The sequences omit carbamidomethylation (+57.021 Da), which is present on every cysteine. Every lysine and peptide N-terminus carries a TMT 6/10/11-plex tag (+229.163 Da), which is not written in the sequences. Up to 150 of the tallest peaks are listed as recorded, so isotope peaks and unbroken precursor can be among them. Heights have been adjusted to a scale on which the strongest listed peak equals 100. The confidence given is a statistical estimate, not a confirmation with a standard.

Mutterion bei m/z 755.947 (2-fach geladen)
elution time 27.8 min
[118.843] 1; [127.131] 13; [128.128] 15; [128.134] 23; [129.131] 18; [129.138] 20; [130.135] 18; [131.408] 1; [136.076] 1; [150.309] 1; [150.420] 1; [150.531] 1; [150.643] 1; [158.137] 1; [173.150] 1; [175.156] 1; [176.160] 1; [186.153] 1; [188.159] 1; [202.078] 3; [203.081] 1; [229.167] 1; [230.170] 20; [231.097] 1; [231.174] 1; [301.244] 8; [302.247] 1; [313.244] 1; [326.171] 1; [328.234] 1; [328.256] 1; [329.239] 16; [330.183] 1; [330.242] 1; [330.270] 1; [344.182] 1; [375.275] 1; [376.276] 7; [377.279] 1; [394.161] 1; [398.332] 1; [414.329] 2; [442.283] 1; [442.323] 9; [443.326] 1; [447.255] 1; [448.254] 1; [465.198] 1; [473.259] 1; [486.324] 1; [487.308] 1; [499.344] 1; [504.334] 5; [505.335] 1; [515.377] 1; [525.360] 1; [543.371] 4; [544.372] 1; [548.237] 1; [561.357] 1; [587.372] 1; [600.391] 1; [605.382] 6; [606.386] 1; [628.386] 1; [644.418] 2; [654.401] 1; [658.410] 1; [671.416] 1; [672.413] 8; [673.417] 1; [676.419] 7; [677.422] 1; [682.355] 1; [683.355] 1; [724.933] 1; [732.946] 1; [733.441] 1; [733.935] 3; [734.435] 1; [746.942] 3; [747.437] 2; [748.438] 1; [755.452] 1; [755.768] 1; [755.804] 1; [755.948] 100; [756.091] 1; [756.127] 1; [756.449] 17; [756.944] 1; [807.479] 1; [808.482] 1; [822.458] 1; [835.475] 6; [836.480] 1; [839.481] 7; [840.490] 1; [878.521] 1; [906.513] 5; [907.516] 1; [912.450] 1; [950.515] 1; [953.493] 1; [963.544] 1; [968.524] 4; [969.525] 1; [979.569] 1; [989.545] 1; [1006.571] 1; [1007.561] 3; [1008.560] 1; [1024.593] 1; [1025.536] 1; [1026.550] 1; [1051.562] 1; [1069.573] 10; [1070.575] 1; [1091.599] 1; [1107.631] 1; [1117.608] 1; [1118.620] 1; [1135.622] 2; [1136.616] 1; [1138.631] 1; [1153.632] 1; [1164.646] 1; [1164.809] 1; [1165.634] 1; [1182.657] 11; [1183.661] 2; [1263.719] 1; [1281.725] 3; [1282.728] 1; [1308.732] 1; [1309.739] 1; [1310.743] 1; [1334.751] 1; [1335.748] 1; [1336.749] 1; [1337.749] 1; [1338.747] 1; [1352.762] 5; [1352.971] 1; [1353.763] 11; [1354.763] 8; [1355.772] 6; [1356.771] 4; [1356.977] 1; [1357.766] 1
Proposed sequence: VITEYATQK
Reliability: secure, 99%
Formula: C63[13C]8H117N13[15N]2O20
Monoisotopic mass: 1509.8808 Da
Explained intensity: 84%
Bond coverage: 8 of 8
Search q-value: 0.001
Explained peaks:
mz,ion
376.276,y1
504.334,y2
605.382,y3
676.419,y4
839.481,y5
968.524,y6
1069.573,y7
1182.657,y8
329.239,b1
442.323,b2
543.371,b3
672.413,b4
835.475,b5
906.513,b6
1007.561,b7
1135.622,b8
486.324,y2-H2O
487.308,y2-NH3
587.372,y3-H2O
658.410,y4-H2O
822.458,y5-NH3
950.515,y6-H2O
1051.562,y7-H2O
1164.646,y8-H2O
1165.634,y8-NH3
525.360,b3-H2O
654.401,b4-H2O
989.545,b7-H2O
1117.608,b8-H2O
301.244,a1
414.329,a2
515.377,a3
644.418,a4
807.479,a5
878.521,a6
979.569,a7
1107.631,a8
746.942,p-H2O++
755.948,p++
231.097,internal-TE
326.171,internal-ITE-H2O
344.182,internal-ITE
394.161,internal-TEY
465.198,internal-TEYA
136.076,Imm-Y
230.170,whole tag
127.131,reporter
128.128,reporter
128.134,reporter
129.131,reporter
129.138,reporter
130.135,reporter
231.174,whole tag isotope
302.247,a1 isotope
330.242,b1 isotope
377.279,y1 isotope
443.326,b2 isotope
505.335,y2 isotope
544.372,b3 isotope
606.386,y3 isotope
673.417,b4 isotope
677.422,y4 isotope
747.437,p-H2O++ isotope
756.449,p++ isotope
756.944,p++ 2nd isotope
808.482,a5 isotope
836.480,b5 isotope
840.490,y5 isotope
907.516,b6 isotope
969.525,y6 isotope
1008.560,b7 isotope
1070.575,y7 isotope
1118.620,b8-H2O isotope
1136.616,b8 isotope
1183.661,y8 isotope

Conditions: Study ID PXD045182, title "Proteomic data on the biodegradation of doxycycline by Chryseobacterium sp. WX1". Sample origin: Chryseobacterium sp. P567. Sample details: strain: WX1; material: cells; time: 24 h; medium: doxycycline degradation medium. Digestion of the proteins employed trypsin. Setup: Orbitrap Exploris 480, HCD.